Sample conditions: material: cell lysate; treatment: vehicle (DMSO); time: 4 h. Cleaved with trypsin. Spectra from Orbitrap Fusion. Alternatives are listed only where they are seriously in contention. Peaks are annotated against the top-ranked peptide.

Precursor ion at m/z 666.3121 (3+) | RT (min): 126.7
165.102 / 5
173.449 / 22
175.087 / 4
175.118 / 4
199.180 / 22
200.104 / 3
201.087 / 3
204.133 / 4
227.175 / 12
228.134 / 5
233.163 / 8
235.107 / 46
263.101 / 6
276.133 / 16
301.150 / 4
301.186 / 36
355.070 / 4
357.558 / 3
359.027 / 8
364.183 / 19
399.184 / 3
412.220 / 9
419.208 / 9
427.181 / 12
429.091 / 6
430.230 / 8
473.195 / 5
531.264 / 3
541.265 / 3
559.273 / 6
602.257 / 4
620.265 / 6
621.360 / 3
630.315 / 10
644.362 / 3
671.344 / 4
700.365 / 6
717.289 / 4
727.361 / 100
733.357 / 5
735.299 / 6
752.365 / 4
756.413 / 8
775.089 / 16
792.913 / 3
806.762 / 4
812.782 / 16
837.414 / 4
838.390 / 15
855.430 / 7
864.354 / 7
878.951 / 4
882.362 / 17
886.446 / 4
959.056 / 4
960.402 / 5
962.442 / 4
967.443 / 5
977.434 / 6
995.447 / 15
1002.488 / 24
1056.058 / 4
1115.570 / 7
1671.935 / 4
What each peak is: y2 = 204.133, y3 = 301.186, y4 = 430.230, y5 = 559.273, y6 = 630.315, y7 = 727.361, y7++ = 364.183, y8 = 855.430, y9 = 1002.488, y10 = 1115.570, b2 = 263.101, b7 = 735.299, b8 = 882.362, b9 = 995.447, y4-H2O = 412.220, y5-H2O = 541.265, y8-H2O = 837.414, y8-NH3 = 838.390, y8-H2O++ = 419.208, b7-H2O = 717.289, b8-H2O = 864.354, b9-H2O = 977.434, a2 = 235.107, int. AQ = 200.104, int. AE = 201.087, int. QF = 276.133, int. TAQ = 301.150, int. PAEE = 427.181
Plausible peptides: {"DFN[Deamidated]GTAQFLFQPAEEPGK": "90%"}
Modifications: deamidation on N3 | Elemental formula: C91H129N21O30 | Matched intensity: 64% | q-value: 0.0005 | Source protein: Amidohydrolase (CLOSTASPAR_05263, C0D7L6) | Taxon: [Clostridium] asparagiforme | Order taken from the database: D1-F2, N3-Q7, G17-K18